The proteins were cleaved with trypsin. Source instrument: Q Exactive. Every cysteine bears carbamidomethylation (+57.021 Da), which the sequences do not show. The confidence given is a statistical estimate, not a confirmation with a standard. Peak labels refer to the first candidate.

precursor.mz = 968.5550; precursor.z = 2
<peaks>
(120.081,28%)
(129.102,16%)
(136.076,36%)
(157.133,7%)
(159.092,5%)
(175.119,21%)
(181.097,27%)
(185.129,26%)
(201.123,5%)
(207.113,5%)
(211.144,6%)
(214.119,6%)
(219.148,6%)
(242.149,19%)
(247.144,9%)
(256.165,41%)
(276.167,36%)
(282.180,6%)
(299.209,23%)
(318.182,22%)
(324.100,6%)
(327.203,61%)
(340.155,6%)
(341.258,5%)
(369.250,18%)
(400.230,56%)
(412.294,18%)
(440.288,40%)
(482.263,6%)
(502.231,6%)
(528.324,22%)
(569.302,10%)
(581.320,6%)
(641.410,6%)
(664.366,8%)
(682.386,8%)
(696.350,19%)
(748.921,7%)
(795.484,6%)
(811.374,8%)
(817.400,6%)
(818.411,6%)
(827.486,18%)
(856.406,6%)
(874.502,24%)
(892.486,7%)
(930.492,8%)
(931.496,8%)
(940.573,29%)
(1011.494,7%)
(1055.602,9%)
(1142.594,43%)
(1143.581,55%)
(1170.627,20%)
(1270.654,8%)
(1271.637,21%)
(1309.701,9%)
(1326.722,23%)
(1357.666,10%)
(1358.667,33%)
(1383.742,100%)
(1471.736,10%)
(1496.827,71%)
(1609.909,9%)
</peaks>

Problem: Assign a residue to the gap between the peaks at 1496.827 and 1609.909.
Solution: gap=113.082; residue=leucine or isoleucine (L/I); residue mass=113.084

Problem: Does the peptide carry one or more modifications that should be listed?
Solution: No reportable modification.

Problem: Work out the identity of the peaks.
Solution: 175.119 y1, 400.230 y4, 528.324 y5, 641.410 y6, 827.486 y7, 940.573 y8, 1055.602 y9, 1170.627 y10, 1326.722 y12, 1383.742 y13, 1496.827 y14, 748.921 y14 2+, 1609.909 y15, 185.129 b2, 256.165 b3, 327.203 b4, 440.288 b5, 1309.701 y12-NH3, 157.133 a2, 299.209 a4, 412.294 a5, 214.119 internal AAA, 369.250 internal AAIL, 159.092 immonium W

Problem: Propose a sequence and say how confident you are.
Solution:
1) LAAAILGGVDDIWIKPGAR	99%

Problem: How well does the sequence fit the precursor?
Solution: Taking 968.5544 as the calculated m/z, the error equals +0.7 ppm.

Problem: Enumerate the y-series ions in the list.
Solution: y1, y4, y5, y6, y7, y8, y9, y10, y12, y13, y14 and y15.

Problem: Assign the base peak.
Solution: The ion observed at m/z 1383.742 is y13. It represents the last 13 residues (GGVDDIWIKPGAR), charge 1+.